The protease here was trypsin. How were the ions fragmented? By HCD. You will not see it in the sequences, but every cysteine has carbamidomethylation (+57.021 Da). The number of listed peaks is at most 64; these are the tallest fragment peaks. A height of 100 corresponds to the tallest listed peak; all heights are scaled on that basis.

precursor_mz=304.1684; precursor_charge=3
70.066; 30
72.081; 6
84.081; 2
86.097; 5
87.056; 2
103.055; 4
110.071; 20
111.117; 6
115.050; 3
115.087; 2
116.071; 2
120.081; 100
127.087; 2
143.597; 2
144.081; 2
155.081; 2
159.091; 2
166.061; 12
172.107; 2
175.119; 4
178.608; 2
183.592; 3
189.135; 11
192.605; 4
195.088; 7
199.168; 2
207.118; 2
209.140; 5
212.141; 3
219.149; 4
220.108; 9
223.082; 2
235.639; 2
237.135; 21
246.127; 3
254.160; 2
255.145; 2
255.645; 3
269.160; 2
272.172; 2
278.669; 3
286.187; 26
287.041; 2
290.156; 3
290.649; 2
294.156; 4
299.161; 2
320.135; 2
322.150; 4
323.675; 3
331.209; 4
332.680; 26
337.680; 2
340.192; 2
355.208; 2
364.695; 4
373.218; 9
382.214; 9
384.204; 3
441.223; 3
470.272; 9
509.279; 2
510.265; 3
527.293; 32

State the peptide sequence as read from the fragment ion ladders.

Precursor: m/z 304.1684; charge: 3+; neutral mass: 909.483 Da.

y series from the C-terminal end, starting value H2O + H+ (19.018):
y(n) 189.135: +170.117 = maybe A + V, or G + L/I; order not shown
y(n) 286.187: +97.052 = P
y(n) 373.218: +87.031 = S
y(n) 470.272: +97.054 = P
y(n) 527.293: +57.021 = G
Remaining mass between the last y ion and MH+: 383.20 = a stretch that the mass alone does not identify

From a start of one proton (1.007), the b ions read from the N-terminal end:
b(n) 384.204: +383.197 = a stretch that the mass alone does not identify
b(n) 441.223: +57.019 = G

So far the sequence reads [gap 383.197]GPSP[gap 170.117], with masses in place of the unread parts.

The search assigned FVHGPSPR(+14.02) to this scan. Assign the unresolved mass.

- FVH: calculated 383.196, observed 383.197
- R(+14.02): calculated 170.117, observed 170.117
The whole peptide comes to 909.482 Da, against 909.483 measured.

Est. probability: 0.99
Peak annotations: 189.135 y1 | 286.187 y2 | 143.597 y2^2+ | 373.218 y3 | 470.272 y4 | 235.639 y4^2+ | 527.293 y5 | 332.680 y6^2+ | 382.214 y7^2+ | 384.204 b3 | 192.605 b3^2+ | 441.223 b4 | 172.107 y1-17 | 269.160 y2-17 | 355.208 y3-18 | 509.279 y5-18 | 510.265 y5-17 | 255.145 y5-18^2+ | 323.675 y6-18^2+ | 219.149 a2 | 127.087 GP-28 internal | 155.081 GP internal | 195.088 HG internal | 209.140 VH-28 internal | 237.135 VH internal | 294.156 VHG internal | 70.066 immonium P | 72.081 immonium V | 110.071 immonium H | 120.081 immonium F